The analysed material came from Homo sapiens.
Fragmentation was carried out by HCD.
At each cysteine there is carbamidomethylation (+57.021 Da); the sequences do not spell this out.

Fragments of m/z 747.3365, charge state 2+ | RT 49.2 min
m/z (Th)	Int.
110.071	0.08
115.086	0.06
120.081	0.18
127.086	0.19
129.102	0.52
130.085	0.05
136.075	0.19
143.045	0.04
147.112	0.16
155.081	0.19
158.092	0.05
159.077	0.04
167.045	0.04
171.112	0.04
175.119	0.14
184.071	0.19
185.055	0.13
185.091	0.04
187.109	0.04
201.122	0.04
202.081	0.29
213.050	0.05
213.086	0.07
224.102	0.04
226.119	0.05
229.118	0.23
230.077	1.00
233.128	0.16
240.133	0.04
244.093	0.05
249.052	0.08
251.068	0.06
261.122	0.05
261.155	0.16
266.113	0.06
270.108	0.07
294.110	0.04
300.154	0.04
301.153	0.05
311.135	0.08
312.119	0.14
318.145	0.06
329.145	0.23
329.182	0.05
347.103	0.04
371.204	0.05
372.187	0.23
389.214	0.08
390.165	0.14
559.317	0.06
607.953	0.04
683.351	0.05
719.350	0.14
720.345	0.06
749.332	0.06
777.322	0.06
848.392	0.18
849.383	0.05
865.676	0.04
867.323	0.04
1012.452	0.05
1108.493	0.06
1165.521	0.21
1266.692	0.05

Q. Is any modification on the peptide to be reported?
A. No modifications to list.

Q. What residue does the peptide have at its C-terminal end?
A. K, lysine.

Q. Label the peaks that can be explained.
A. y1 +K 147.112, y2 +N 261.155, y3 +Q 389.214, y5 +GI 559.317, y6 +C 719.350, y7 +E 848.392, y10 +GPY 1165.521, b2 +ND 230.077, b3 +V 329.145, y1-H2O 129.102, y1-NH3 130.085, y3-H2O 371.204, y3-NH3 372.187, b2-NH3 213.050, b3-H2O 311.135, b3-NH3 312.119, a2 202.081, a3 301.153, int GP-CO 127.086, int GP 155.081, int GI 171.112, int PY-CO 233.128, int PY 261.122, int GPY 318.145, int ECG 347.103, int PYE 390.165, immonium Y 136.075

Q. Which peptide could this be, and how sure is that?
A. NDVGPYECGIQNK, confident

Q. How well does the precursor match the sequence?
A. Calculated m/z: 747.3381; error: -2.1 ppm.

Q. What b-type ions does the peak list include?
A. b2 and b3.

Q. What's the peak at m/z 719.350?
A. Assignment for m/z 719.350: y6, i.e. the last 6 residues (CGIQNK), charge 1+.